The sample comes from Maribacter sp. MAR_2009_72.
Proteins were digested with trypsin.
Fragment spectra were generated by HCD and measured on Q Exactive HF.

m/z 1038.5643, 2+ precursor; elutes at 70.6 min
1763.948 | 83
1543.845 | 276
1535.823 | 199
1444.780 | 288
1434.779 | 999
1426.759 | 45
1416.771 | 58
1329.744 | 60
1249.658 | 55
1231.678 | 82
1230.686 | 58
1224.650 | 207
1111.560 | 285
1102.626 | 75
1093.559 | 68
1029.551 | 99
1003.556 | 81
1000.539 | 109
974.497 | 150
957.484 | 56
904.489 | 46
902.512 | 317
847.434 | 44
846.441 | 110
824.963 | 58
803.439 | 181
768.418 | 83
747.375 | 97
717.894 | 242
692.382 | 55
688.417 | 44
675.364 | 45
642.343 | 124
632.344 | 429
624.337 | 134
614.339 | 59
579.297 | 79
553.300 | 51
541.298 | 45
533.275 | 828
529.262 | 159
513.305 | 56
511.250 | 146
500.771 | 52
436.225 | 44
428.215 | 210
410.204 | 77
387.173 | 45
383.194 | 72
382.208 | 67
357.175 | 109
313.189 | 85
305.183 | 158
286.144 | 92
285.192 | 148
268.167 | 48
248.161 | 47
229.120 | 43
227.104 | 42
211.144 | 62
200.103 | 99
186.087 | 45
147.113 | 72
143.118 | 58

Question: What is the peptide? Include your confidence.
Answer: AAGIDLTPILHQVDVPMGTK (99%)

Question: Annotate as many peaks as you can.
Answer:
1434.78 → y13
533.28 → y5
632.34 → y6
1444.78 → b14
1111.56 → y10
1543.85 → b15
717.89 → y13++
428.22 → b5
1224.65 → y11
1535.82 → y14
305.18 → y3
974.50 → y9
285.19 → a4
624.34 → b7-H2O
642.34 → b7
846.44 → y8
357.18 → AGID internal
1029.55 → precursor-H2O++
200.10 → b3
747.38 → y7
313.19 → b4
1763.95 → y16
768.42 → y14++
410.20 → b5-H2O
1102.63 → b11
147.11 → y1
211.14 → PI internal
1329.74 → b13
614.34 → y6-H2O
1230.69 → b12
1416.77 → y13-H2O
824.96 → y15++
513.31 → a6
248.16 → y2
387.17 → PMGT internal
541.30 → b6
1426.76 → b14-H2O
688.42 → PILHQV internal
436.23 → y4
229.12 → ID internal

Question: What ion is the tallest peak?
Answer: The annotation at m/z 1434.779 is y13, which stands for the last 13 residues (PILHQVDVPMGTK), charge 1+.

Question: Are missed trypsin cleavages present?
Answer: Count: 0.

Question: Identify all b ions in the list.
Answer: b3, b4, b5, b6, b7, b11, b12, b13, b14 and b15.